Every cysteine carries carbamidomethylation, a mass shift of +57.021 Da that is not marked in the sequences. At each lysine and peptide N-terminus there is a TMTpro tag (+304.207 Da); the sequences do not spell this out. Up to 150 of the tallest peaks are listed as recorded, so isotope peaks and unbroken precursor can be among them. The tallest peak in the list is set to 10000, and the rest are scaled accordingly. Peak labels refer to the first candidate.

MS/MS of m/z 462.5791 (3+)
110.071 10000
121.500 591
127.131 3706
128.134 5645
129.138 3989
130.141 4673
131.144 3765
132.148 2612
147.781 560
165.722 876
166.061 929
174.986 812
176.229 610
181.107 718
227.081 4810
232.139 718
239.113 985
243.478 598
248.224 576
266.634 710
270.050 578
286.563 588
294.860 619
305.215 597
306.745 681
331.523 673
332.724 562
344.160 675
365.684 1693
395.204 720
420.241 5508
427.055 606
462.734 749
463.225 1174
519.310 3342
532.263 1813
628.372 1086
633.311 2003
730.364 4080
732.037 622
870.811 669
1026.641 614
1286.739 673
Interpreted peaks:
m/z 110.071: Imm-H
m/z 127.131: reporter ion
m/z 128.134: reporter ion
m/z 129.138: reporter ion
m/z 130.141: reporter ion
m/z 131.144: reporter ion
m/z 132.148: reporter ion
m/z 232.139: y2
m/z 239.113: int(TH)
m/z 266.634: y4++
m/z 305.215: intact tag
m/z 365.684: y6++
m/z 395.204: y3
m/z 420.241: b1
m/z 519.310: b2
m/z 532.263: y4
m/z 628.372: a3
m/z 633.311: y5
m/z 730.364: y6
What it could be:
1. DVHPTHYGR 99%
Modified residues: only the fixed ones
Calculated monoisotopic mass: 1384.7172 Da
Error: -1.3 ppm
Explained intensity: 74%
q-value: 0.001
Order not fixed by the main ion series: G8-R9

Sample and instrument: The proteins were cleaved with trypsin. These spectra were measured on Orbitrap Exploris 480. These are deconvoluted peaks, so an ion of higher charge, the precursor included, can appear at its 1+ m/z.